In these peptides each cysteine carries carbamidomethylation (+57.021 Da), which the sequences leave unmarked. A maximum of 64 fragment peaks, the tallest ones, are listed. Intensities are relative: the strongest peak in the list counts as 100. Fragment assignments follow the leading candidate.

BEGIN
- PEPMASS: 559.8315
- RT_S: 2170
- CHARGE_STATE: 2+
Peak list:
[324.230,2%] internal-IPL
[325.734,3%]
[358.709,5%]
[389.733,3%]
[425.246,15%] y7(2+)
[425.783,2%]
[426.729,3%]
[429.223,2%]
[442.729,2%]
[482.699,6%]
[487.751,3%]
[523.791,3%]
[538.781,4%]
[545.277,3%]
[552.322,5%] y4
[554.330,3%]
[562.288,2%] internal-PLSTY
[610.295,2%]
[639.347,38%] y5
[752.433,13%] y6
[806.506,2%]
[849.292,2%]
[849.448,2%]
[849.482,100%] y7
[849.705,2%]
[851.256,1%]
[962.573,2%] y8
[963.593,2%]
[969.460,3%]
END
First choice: GVIPLSTYLR - very strong
PTMs: none
Matched intensity: 76%
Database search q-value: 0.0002
Observed mass: 1117.648 Da

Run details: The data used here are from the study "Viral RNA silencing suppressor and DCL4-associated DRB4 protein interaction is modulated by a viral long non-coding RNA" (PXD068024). Species sampled: Nicotiana benthamiana. Conditions of this sample: material: leaf; treatment: TurboID-EYFP-p14 (bait); extract: streptavidin enrichment of biotinylated proteins; dose: 200 µM biotin; time: 40 h post-infiltration plus 6 h biotin; method: timsTOF Pro 2, DDA. The proteins were cleaved with trypsin.